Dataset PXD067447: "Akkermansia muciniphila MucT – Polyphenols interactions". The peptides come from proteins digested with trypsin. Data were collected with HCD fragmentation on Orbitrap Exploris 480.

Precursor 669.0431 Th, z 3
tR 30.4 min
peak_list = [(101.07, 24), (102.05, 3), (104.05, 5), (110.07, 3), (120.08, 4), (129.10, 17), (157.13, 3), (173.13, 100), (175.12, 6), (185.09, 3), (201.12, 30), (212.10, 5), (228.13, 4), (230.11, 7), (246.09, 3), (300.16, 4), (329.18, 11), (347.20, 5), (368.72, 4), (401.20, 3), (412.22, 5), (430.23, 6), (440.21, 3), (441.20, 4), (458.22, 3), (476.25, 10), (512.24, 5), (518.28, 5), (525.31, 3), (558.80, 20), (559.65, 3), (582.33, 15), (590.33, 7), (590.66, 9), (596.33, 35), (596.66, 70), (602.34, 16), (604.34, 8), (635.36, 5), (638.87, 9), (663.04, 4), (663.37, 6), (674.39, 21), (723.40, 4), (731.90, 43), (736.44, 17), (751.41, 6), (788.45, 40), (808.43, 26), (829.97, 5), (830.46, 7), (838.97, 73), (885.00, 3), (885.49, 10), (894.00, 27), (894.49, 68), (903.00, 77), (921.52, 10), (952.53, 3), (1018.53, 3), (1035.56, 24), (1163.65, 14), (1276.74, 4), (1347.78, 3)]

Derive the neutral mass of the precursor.
2004.107 Da, the result of (m/z minus 1.00728) times 3.

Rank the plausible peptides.
TVQTLDALKNLGFKEATR, high

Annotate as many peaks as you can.
173.13 = a2 | 903.00 = y16²⁺ | 838.97 = y15²⁺ | 894.49 = y16-NH3²⁺ | 731.90 = y13²⁺ | 788.45 = y14²⁺ | 201.12 = b2 | 894.00 = y16-H2O²⁺ | 808.43 = y7 | 1035.56 = y9 | 101.07 = imm Q | 674.39 = y12²⁺ | 602.34 = y16³⁺ | 582.33 = y10²⁺ | 1163.65 = y10 | 329.18 = b3 | 921.52 = y8 | 476.25 = y4 | 638.87 = y11²⁺ | 604.34 = y5 | 230.11 = y4-NH3²⁺ | 830.46 = y15-NH3²⁺ | 751.41 = y6 | 663.37 = precursor-NH3³⁺ | 430.23 = b4 | 175.12 = y1 | 518.28 = y9²⁺ | 347.20 = y3 | 829.97 = b15²⁺ | 412.22 = b4-H2O | 635.36 = y17³⁺ | 120.08 = imm F | 663.04 = precursor-H2O³⁺ | 1276.74 = y11 | 228.13 = int VQ | 300.16 = int LDA | 1018.53 = y9-NH3 | 401.20 = int TLDA | 525.31 = b5-H2O | 559.65 = y15³⁺ | 458.22 = int QTLD | 102.05 = imm E | 1347.78 = y12 | 952.53 = y17²⁺